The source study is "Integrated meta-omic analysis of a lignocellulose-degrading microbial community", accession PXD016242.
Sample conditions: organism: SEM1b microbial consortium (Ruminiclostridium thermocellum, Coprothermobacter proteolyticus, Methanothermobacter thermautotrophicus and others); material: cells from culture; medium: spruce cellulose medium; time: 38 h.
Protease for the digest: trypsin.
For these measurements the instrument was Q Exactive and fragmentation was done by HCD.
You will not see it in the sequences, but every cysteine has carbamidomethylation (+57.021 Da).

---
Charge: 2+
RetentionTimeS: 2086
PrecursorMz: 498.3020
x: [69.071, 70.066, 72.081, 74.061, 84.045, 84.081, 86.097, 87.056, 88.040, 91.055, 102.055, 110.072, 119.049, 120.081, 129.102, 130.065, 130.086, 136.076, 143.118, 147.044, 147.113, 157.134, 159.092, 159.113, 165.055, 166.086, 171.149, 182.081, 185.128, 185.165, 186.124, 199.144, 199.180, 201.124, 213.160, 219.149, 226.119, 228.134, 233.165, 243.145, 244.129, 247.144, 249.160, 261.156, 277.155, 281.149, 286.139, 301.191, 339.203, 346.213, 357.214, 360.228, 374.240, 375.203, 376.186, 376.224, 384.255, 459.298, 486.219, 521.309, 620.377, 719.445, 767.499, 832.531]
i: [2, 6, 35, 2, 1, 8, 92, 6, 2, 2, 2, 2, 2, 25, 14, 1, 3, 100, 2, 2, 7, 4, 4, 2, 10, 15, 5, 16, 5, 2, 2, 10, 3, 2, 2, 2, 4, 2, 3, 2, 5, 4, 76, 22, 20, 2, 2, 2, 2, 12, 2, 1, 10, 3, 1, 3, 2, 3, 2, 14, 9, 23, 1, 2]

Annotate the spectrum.
y1 +K = 147.113 | y2 +N = 261.156 | y3 +L = 374.240 | y4 +F = 521.309 | y5 +V = 620.377 | y6 +V = 719.445 | y6 2+ = 360.228 | y7 +I = 832.531 | b2 +YI = 277.155 | b3 +V = 376.224 | y1-H2O = 129.102 | y1-NH3 = 130.086 | y2-H2O = 243.145 | y2-NH3 = 244.129 | y3-NH3 = 357.214 | a2 = 249.160 | internal-VV-CO = 171.149 | internal-IV-CO = 185.165 | internal-VV = 199.144 | internal-IV = 213.160 | internal-VF-CO = 219.149 | internal-LN = 228.134 | internal-VF = 247.144 | internal-VVF = 346.213 | internal-FLN = 375.203 | internal-IVVF = 459.298 | immonium V = 72.081 | immonium K-NH3 = 84.081 | immonium L/I = 86.097 | immonium N = 87.056 | immonium F = 120.081 | immonium Y = 136.076

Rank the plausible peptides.
YIVVFLNK - 99%

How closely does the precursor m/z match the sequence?
theoretical_mz=498.2999; error=+4.3 ppm.

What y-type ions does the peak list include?
y1, y2, y3, y4, y5, y6 and y7.